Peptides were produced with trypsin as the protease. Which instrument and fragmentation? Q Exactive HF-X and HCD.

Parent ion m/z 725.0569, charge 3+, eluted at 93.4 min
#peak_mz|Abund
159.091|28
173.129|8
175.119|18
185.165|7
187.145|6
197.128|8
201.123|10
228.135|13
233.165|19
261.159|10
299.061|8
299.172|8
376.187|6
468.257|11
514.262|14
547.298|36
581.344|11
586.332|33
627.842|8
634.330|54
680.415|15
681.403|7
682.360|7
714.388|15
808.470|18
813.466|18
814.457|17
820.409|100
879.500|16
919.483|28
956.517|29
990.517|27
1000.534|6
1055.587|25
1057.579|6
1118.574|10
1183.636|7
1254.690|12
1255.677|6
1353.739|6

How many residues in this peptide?
It has 18 residues.

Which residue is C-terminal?
Residue: arginine (R).

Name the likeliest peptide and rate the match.
  LFDPRVDIVQAVWSPFQR - 99%

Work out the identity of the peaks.
175.119 -> y1, 547.298 -> y4, 634.330 -> y5, 820.409 -> y6, 919.483 -> y7, 990.517 -> y8, 1118.574 -> y9, 261.159 -> b2, 376.187 -> b3, 956.517 -> b8, 1055.587 -> b9, 1183.636 -> b10, 1254.690 -> b11, 627.842 -> b11++, 1353.739 -> b12, 233.165 -> a2, 228.135 -> internal VQ, 299.172 -> internal VQA, 468.257 -> internal DPRV, 581.344 -> internal PRVDI, 159.091 -> imm(W)

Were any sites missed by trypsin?
The count is 1, after R5.

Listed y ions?
y1, y4, y5, y6, y7, y8 and y9.

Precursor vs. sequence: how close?
m/z (calc) = 725.0566; error = +0.4 ppm.

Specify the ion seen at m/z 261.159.
Ion: b2. m/z: 261.159. Corresponds to the first 2 residues (LF), charge 1+.